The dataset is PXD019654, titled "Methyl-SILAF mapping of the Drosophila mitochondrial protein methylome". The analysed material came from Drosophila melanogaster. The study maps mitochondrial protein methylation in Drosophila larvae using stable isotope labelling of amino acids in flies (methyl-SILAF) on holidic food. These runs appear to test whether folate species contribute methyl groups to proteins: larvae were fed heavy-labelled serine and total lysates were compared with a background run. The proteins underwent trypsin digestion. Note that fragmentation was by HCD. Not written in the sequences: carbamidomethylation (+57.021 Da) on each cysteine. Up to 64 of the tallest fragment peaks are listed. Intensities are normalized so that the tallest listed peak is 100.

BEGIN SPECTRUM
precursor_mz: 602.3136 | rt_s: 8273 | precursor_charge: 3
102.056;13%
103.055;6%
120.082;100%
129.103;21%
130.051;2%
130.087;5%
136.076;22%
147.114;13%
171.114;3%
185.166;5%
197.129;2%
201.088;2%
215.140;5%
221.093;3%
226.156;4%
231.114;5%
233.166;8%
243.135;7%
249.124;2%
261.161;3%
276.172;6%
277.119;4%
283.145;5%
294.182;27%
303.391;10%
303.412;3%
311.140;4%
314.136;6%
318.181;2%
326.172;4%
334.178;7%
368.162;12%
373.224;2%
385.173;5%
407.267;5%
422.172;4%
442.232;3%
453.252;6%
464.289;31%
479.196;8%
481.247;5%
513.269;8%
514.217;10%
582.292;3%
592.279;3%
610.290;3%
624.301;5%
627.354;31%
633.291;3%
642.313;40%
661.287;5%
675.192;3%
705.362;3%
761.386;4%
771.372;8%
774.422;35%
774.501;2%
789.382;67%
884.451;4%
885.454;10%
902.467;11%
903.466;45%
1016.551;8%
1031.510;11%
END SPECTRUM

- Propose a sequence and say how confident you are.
  KPTDAEFLEFYGLFK 99%

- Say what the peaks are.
  102.056,imm(E)
120.082,imm(F)
129.103,y1-H2O
130.087,y1-NH3
136.076,imm(Y)
147.114,y1
171.114,internal GL
201.088,internal AE
215.140,internal LE-CO
221.093,internal YG
226.156,b2
233.166,internal FL-CO
243.135,internal LE
249.124,internal EF-CO
261.161,internal FL
276.172,y2-H2O
277.119,internal EF
283.145,internal FY-CO
294.182,y2
311.140,internal FY
314.136,internal PTD
318.181,internal GLF
334.178,internal YGL
368.162,internal FYG
385.173,internal PTDA
407.267,y3
442.232,b4
464.289,y4
481.247,internal FYGL
513.269,b5
514.217,internal PTDAE
624.301,b6-H2O
627.354,y5
642.313,b6
661.287,internal PTDAEF
761.386,a7
771.372,b7-H2O
774.422,y6
789.382,b7
884.451,b8-H2O
885.454,y7-H2O
902.467,b8
903.466,y7
1016.551,y8
1031.510,b9

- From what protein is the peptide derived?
  IP16171p (CG8628-RA, B3LF68), residues 28 to 42 (not unique: other genes encoding it, 1).

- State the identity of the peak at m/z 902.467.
  m/z 902.467 is labelled b8, which refers to the first 8 residues (KPTDAEFL), charge 1+.

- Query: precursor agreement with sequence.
  Calc. m/z 602.3101, error +5.9 ppm.

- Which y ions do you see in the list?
  y1, y2, y3, y4, y5, y6, y7 and y8.